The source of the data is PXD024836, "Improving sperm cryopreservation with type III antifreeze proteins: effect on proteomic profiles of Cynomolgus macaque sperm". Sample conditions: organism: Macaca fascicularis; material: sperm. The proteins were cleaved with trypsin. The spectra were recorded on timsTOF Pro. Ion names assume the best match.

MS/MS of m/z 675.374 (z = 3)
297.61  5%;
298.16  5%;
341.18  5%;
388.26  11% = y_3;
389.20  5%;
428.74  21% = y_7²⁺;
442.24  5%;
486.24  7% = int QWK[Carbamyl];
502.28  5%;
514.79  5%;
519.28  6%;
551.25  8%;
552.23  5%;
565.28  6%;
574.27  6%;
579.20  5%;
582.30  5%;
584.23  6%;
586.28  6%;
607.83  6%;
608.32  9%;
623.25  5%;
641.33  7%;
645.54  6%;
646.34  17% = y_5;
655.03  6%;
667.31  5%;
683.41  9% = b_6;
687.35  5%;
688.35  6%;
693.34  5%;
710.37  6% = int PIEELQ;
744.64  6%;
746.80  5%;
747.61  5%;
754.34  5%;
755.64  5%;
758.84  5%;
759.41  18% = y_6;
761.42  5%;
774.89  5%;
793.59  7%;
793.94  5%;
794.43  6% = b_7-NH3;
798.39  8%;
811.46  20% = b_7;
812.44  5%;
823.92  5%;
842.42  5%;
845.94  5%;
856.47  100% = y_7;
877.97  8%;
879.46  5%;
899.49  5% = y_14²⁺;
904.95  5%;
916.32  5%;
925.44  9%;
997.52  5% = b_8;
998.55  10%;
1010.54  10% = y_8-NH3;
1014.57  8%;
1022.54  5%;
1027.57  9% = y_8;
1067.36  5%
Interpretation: LITINQQWK[Carbamyl]PIEELQK
Certainty: 0.90
Close rivals: none
PTMs: carbamylation on K9
Monoisotopic mass: 2023.1102 Da
Bonds covered: 8 of 15
Measured neutral mass: 2023.100 Da